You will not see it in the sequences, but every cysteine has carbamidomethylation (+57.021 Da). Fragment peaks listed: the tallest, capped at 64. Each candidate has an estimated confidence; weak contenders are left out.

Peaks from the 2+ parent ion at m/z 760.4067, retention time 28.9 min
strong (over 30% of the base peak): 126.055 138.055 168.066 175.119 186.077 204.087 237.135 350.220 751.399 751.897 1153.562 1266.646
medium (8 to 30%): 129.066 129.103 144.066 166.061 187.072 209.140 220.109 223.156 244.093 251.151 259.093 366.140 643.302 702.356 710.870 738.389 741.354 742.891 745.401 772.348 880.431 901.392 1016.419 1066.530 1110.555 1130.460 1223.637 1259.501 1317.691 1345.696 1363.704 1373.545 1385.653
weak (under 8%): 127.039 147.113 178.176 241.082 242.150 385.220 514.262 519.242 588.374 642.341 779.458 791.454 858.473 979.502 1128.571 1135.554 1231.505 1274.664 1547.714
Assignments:
- 175.119: y1
- 741.354: y7
- 642.341: y12(2+)
- 710.870: y13(2+)
- 237.135: b2
- 350.220: b3
- 779.458: b7
- 1274.664: b12
- 1345.696: b13
- 880.431: y8-NH3
- 979.502: y9-NH3
- 1066.530: y10-NH3
- 1153.562: y11-NH3
- 1266.646: y12-NH3
- 702.356: y13-NH3(2+)
- 209.140: a2
- 1317.691: a13
- 751.399: parent-H2O(2+)
- 751.897: parent-NH3(2+)
- 223.156: internal HI-CO
- 251.151: internal HI
Putative peptide: VHISSVRSGYSTAR
Reliability: fairly confident, 90%
Modified residues: none
Precursor mass error: +5.6 ppm
Explained intensity: 45%
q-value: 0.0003
Precursor neutral mass: 1518.799 Da
Residues whose order the peaks leave open: S4-R7, S8-T12

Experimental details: Peptides were generated by digestion with trypsin. Note that the data were acquired on Orbitrap Fusion Lumos with HCD fragmentation.